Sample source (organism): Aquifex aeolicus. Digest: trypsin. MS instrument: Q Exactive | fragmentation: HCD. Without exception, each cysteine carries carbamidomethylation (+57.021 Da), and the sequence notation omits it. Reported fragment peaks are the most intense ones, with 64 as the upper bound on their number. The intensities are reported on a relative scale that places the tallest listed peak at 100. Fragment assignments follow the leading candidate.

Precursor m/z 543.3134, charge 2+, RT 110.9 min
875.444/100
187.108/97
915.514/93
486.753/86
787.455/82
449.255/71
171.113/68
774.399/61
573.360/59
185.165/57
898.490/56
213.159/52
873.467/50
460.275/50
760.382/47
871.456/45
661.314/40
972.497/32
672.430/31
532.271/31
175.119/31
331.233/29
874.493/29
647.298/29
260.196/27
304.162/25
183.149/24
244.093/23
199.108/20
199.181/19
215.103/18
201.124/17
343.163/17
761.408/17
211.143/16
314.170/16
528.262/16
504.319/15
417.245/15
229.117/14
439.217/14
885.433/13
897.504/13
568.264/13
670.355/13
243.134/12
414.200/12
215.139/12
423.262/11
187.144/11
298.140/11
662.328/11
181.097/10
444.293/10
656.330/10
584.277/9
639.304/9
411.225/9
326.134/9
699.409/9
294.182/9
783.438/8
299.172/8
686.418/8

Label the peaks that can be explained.
y2 +LK 260.196
y3 +A 331.233
y4 +E 460.275
y5 +I 573.360
y6 +V 672.430
y7 +D 787.455
y8 +Q 915.514
b2 +AV 171.113
b3 +Q 299.172
b4 +D 414.200
y8-H2O 897.504
y8-NH3 898.490
y8-H2O++ 449.255
internal IEA 314.170
internal VQD 343.163

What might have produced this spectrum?
AVQDVIEALK (very high)
Looks chimeric with: VLIIDIDER/2 at m/z 543.31, with y1 175.119, b2 213.159, y2 304.162, y4 532.271, y5 647.298, y6 760.382, y7 873.467